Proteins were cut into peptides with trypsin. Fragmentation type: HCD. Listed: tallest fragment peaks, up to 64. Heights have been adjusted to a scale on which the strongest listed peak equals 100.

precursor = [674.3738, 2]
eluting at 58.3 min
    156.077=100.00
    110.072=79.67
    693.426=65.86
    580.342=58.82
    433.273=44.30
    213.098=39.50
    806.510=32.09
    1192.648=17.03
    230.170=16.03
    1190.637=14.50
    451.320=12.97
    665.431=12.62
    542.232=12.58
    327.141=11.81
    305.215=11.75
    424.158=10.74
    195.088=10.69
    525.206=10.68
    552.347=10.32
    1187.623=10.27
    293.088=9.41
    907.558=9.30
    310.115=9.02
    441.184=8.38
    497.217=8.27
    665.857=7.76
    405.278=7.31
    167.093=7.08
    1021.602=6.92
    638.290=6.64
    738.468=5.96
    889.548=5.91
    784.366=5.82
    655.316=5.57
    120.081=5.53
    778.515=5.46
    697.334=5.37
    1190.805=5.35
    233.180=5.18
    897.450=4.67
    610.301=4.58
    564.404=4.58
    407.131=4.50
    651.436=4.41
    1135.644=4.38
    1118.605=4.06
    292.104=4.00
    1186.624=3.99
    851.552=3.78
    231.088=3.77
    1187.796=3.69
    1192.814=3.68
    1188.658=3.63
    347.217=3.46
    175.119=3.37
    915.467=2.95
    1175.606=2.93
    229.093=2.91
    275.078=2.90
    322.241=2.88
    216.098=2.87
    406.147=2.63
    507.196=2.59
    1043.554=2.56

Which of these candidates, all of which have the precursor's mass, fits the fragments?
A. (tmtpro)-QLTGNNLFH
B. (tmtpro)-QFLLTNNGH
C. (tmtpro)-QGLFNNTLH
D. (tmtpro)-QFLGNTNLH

Answer: B, (tmtpro)-QFLLTNNGH.

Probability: 0.99
Peak annotations:
* 156.077 = y1
* 213.098 = y2
* 327.141 = y3
* 441.184 = y4
* 542.232 = y5
* 655.316 = y6
* 915.467 = y8
* 433.273 = b1
* 580.342 = b2
* 693.426 = b3
* 806.510 = b4
* 907.558 = b5
* 1021.602 = b6
* 1135.644 = b7
* 195.088 = y2-H2O
* 310.115 = y3-NH3
* 424.158 = y4-NH3
* 525.206 = y5-NH3
* 638.290 = y6-NH3
* 897.450 = y8-H2O
* 889.548 = b5-H2O
* 405.278 = a1
* 552.347 = a2
* 665.431 = a3
* 778.515 = a4
* 665.857 = parent-NH3²⁺
* 216.098 = int. TN
* 229.093 = int. NN
* 110.072 = Imm-H
* 120.081 = Imm-F
* 305.215 = whole tag